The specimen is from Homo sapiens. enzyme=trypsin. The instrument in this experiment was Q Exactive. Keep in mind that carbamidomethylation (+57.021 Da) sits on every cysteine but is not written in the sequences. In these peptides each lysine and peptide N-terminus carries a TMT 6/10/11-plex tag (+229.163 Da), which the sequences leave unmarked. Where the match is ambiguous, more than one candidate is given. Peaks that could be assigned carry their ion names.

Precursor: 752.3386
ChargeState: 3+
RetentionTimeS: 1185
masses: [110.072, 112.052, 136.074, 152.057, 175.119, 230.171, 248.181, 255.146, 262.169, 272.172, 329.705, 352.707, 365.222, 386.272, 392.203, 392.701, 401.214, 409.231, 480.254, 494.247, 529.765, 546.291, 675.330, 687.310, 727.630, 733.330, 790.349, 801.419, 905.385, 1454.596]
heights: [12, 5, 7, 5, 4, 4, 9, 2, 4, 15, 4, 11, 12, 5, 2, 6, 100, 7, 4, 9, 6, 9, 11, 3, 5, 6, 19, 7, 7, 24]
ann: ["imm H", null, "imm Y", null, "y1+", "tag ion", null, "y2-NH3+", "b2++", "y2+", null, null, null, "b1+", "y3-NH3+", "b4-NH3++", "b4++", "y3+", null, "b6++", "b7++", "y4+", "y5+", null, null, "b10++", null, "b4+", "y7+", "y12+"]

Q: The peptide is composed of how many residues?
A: It contains 16 residues.

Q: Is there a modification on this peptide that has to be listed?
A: Reportable modification: yes; deamidation on N4.

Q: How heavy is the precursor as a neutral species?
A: By the relation M = (m/z − 1.00728) × 3, M is 2253.994 Da.

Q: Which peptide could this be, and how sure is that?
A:
- RHYN[Deamidated]GEAYEDDEHHPR (confidence 99%)